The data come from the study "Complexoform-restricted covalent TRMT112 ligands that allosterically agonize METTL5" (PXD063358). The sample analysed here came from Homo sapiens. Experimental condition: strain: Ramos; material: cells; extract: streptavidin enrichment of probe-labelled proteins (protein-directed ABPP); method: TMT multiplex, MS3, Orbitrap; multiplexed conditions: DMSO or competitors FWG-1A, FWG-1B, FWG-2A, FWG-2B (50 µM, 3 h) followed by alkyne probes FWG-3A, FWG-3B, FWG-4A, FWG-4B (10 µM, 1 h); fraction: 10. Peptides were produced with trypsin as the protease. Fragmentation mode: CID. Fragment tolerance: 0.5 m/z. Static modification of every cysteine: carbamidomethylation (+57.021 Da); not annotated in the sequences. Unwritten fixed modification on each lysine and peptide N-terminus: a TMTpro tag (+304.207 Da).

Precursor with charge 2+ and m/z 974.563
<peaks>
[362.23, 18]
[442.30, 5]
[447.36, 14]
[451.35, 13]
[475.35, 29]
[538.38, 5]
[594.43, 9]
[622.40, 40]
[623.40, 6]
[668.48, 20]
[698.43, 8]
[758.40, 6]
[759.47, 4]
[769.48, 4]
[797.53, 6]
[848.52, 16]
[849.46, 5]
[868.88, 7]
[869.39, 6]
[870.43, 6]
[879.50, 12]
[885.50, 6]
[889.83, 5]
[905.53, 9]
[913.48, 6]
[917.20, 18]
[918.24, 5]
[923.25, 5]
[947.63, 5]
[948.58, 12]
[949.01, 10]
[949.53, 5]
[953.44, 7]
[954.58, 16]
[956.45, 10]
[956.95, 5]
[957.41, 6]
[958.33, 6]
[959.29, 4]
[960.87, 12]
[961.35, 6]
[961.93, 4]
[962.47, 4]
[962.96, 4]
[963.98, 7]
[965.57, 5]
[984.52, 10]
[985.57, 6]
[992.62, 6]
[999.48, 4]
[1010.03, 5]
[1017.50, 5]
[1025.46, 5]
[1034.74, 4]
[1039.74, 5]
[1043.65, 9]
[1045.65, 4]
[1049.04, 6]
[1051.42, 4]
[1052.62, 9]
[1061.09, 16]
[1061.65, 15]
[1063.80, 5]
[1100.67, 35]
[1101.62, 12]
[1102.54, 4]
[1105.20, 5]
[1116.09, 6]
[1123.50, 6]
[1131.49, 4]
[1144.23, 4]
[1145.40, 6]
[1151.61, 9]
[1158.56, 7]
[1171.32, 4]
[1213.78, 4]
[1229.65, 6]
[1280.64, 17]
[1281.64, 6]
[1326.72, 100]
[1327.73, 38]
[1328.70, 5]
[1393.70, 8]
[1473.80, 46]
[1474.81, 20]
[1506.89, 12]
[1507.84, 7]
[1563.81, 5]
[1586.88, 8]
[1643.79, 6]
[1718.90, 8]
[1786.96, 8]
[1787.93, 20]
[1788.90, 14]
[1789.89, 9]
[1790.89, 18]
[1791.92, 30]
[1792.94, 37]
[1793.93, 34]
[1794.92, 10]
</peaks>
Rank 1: GIFPEGFVELLGPLR (99%)
Elemental formula: C87[13C]7H147N19[15N]2O23
Calculated mass: 1947.1154 Da
Intensity explained: 49%
Bonds covered: 12 of 14
Neutral mass: 1947.111 Da
Stretches of unproven order: P13-R15
Fragment assignments: y4 (442.30) | y6 (668.48) | y7 (797.53) | y9 (1043.65) | y10 (1100.67) | y11 (1229.65) | y12 (1326.72) | y13 (1473.80) | y14 (1586.88) | b1 (362.23) | b2 (475.35) | b3 (622.40) | b5 (848.52) | b6 (905.53) | b7 (1052.62) | b8 (1151.61) | b9 (1280.64) | b10 (1393.70) | b11 (1506.89) | b12 (1563.81) | y5-NH3 (538.38) | y8-NH3 (879.50) | a2 (447.36) | a3 (594.43) | precursor-H2O^2 (965.57) | b3 13C (623.40) | b5 13C (849.46) | y10 13C (1101.62) | b9 13C (1281.64) | y12 13C (1327.73) | y13 13C (1474.81) | b11 13C (1507.84)